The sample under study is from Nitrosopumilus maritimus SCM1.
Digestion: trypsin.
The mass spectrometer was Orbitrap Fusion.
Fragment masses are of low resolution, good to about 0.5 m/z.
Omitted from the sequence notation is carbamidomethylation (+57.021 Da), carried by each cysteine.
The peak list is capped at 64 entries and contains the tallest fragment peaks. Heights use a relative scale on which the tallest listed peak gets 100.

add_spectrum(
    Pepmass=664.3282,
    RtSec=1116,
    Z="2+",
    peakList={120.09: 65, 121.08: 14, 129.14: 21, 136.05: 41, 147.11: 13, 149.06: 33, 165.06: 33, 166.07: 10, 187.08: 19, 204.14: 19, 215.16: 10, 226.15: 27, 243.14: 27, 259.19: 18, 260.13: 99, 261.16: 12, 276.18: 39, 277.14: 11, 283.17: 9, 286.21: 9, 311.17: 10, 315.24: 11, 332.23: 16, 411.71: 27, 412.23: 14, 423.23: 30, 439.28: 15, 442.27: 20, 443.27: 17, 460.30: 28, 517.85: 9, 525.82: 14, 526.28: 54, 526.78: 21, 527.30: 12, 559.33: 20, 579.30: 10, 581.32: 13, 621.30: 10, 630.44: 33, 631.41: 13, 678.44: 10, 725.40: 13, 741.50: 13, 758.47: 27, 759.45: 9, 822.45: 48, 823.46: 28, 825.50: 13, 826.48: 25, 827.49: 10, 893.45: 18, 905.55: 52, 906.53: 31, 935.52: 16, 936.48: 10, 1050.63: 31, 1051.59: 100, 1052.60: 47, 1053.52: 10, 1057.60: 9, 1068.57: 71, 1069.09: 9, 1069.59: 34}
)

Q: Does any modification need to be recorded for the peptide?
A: None to report.

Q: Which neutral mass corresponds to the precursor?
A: First m/z − 1.00728, then × 2: 1326.642 Da.

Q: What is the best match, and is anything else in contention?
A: MQYFQAVQQGK
P(correct): 99%
Other candidates: none

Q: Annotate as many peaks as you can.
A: imm. F = 120.09, y1-H2O = 129.14, imm. Y = 136.05, y1 = 147.11, y2 = 204.14, b2-NH3 = 243.14, b2 = 260.13, y3-NH3 = 315.24, y3 = 332.23, b3 = 423.23, y4-H2O = 442.27, y4 = 460.30, y5 = 559.33, y6 = 630.44, y6+i = 631.41, y7 = 758.47, y7+i = 759.45, y8 = 905.55, y8+i = 906.53, y9-NH3 = 1051.59, y9-NH3+i = 1052.60, y9 = 1068.57

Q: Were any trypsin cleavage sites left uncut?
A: It has none.

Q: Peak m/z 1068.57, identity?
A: Peak at m/z 1068.57, assigned y9: the last 9 residues (YFQAVQQGK), charge 1+.

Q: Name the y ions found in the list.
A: y1, y2, y3, y4, y5, y6, y7, y8 and y9.